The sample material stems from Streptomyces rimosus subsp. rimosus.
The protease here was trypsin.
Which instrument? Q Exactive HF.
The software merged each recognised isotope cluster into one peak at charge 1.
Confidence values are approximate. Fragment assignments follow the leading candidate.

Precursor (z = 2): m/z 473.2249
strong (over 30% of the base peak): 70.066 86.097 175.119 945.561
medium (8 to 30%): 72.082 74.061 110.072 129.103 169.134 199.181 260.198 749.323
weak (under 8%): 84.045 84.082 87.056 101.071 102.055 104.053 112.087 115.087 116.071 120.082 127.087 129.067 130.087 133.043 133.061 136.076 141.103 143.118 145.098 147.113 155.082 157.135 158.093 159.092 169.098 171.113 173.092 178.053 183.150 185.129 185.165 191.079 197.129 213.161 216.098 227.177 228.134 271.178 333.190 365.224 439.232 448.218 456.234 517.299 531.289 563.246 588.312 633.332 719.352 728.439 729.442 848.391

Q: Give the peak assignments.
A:
- 70.066: imm. P
- 72.082: imm. V
- 112.087: imm. R-NH3
- 158.093: y1-NH3
- 159.092: imm. W
- 169.134: a2
- 175.119: y1
- 197.129: b2
- 216.098: y4-NH3^2
- 333.190: y3
- 448.218: y4
- 563.246: y5
- 749.323: y6
- 848.391: y7

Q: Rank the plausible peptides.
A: PVWDDASR
Probability: 0.99

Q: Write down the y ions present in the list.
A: y1, y3, y4, y5, y6 and y7.

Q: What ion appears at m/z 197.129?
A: Identity of m/z 197.129: b2 - the first 2 residues (PV), charge 1+.